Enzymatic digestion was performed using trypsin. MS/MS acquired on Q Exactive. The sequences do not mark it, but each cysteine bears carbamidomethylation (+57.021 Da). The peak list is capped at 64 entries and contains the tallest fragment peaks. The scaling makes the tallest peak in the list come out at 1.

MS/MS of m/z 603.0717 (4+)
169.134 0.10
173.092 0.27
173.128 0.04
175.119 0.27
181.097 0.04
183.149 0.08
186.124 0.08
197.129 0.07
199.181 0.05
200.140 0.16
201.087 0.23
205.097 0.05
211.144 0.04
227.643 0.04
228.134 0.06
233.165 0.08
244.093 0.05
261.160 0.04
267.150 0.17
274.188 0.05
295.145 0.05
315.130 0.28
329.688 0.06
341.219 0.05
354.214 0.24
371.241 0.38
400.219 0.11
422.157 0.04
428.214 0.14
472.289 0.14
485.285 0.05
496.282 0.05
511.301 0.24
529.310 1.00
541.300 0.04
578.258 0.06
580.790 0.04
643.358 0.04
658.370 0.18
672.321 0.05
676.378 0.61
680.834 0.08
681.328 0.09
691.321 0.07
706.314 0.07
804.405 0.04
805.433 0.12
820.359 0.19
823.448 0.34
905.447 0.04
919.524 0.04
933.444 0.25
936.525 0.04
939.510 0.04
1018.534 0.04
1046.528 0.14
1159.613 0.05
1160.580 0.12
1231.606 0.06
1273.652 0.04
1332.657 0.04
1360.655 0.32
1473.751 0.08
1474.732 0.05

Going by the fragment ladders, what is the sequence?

The neutral mass is 2408.258 Da for the 4+ precursor at m/z 603.0717.

The y-ion series, read from the C-terminus, with a start of 19.018 (water plus a proton):
y1 175.119: +156.101 = R
y2 274.188: +99.069 = V
y3 371.241: +97.053 = P
y4 472.289: +101.048 = T
y5 529.310: +57.021 = G
y6 676.378: +147.068 = F
y7 823.448: +147.070 = F
y8 936.525: +113.077 = L/I
Remaining mass between the last y ion and MH+: 1472.74 = a stretch that the mass alone does not identify

b ladder (N-terminus first), start = proton (1.007):
b2 201.087: +200.080 = a mass that would fit A + E
b3 315.130: +114.043 = N
b4 428.214: +113.084 = L/I
b5 541.300: +113.086 = L/I
b 939.510: +398.210 = a stretch that the mass alone does not identify
b 1231.606: +292.096 = a mass that would fit E + Y
b 1360.655: +129.049 = E

Given the precursor mass, the b ion at 1360.655 and the y ion at 936.525 break bonds that are 113.09 apart: L/I

These singly charged ions give only part of the sequence: (200.080 Da)NLL(398.210 Da)(292.096 Da)ELLFFGTPVR. Each L may be isoleucine.

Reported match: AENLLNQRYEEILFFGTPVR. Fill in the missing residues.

AE accounts for the 200.080 gap (calc. 200.080).
NQR accounts for the 398.210 gap (calc. 398.203).
YE accounts for the 292.096 gap (calc. 292.106).
Peptide mass: 2408.249 Da (calculated).

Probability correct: 0.99
Annotation:
169.134  internal PV-CO
173.092  a2
175.119  y1
186.124  y3 2+
197.129  internal PV
201.087  b2
205.097  internal FG
227.643  y4-H2O 2+
228.134  y4-NH3 2+
233.165  internal LF-CO
244.093  internal EN
261.160  internal LF
267.150  internal FF-CO
274.188  y2
295.145  internal FF
315.130  b3
329.688  y6-H2O 2+
341.219  internal NLL
354.214  y3-NH3
371.241  y3
400.219  a4
422.157  internal YEE
428.214  b4
472.289  y4
511.301  y5-H2O
529.310  y5
541.300  b5
578.258  internal RYEE
658.370  y6-H2O
672.321  b11-NH3 2+
676.378  y6
680.834  b11 2+
805.433  y7-H2O
823.448  y7
936.525  y8
939.510  b8
1231.606  b10
1332.657  a11
1360.655  b11